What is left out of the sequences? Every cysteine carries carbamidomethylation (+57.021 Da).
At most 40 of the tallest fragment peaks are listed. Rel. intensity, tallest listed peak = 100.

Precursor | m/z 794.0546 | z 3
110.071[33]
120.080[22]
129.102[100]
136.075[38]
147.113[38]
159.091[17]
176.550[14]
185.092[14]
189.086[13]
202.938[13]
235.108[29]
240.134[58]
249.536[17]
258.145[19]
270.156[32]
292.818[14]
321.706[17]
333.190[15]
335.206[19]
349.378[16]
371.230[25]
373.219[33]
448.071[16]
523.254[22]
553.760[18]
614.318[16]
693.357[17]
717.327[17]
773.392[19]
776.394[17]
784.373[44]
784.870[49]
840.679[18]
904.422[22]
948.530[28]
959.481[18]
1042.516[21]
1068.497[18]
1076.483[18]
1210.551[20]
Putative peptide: EKLYQADVNNVM[Oxidation]WHLGTAM[Oxidation]K (prob. 0.90)
Elemental formula: C104H162N28O32S2; Precursor error: +2.9 ppm; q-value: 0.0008; Order taken from the database: E1-K2, Y4-V8, N9-V11, H14-L15, G16-M19
Fragment annotation: y(1)-H2O 129.10 | b(2)-H2O 240.13 | imm(Y) 136.08 | y(1) 147.11 | imm(H) 110.07 | b(3) 371.23 | y(5) 523.25 | y(9)-CH4SO 1042.52 | b(2) 258.15 | y(7) 773.39 | y(8) 959.48 | y(9)++ 553.76 | y(12)++ 717.33 | imm(W) 159.09

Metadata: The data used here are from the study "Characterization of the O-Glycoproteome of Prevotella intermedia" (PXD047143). Sample source (organism): Prevotella intermedia ATCC 25611 = DSM 20706. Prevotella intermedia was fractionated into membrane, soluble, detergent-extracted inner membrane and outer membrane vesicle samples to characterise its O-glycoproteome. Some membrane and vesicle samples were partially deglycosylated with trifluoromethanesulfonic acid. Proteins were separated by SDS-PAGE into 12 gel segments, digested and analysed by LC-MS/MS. Conditions of this sample: strain: ATCC 25611. Enzyme: trypsin. Instrument | Orbitrap Fusion Lumos.